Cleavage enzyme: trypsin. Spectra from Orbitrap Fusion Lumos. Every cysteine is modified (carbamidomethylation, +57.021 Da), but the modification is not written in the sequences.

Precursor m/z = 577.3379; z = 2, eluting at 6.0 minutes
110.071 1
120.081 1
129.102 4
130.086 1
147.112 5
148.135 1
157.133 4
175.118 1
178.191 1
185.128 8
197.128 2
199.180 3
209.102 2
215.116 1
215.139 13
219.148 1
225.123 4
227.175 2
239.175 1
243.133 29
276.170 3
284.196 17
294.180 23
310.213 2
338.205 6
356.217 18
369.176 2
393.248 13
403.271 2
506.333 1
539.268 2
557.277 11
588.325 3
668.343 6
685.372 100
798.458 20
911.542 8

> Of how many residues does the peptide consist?
Residue count: 10.

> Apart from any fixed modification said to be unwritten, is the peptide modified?
No, none to report.

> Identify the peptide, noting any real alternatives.
ELLLPGNNRK - 0.99

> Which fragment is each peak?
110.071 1 ?
120.081 1 ?
129.102 4 y1-H2O
130.086 1 y1-NH3
147.112 5 y1
148.135 1 ?
157.133 4 ?
175.118 1 ?
178.191 1 ?
185.128 8 ?
197.128 2 ?
199.180 3 int(LL-CO)
209.102 2 ?
215.116 1 ?
215.139 13 a2
219.148 1 ?
225.123 4 b2-H2O
227.175 2 int(LL)
239.175 1 ?
243.133 29 b2
276.170 3 ?
284.196 17 ?
294.180 23 ?
310.213 2 ?
338.205 6 b3-H2O
356.217 18 b3
369.176 2 ?
393.248 13 ?
403.271 2 ?
506.333 1 ?
539.268 2 int(PGNNR)
557.277 11 ?
588.325 3 y5
668.343 6 y6-NH3
685.372 100 y6
798.458 20 y7
911.542 8 y8

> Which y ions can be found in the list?
y1, y5, y6, y7 and y8.

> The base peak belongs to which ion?
Peak m/z 685.372 -> y6: the last 6 residues (PGNNRK), charge 1+.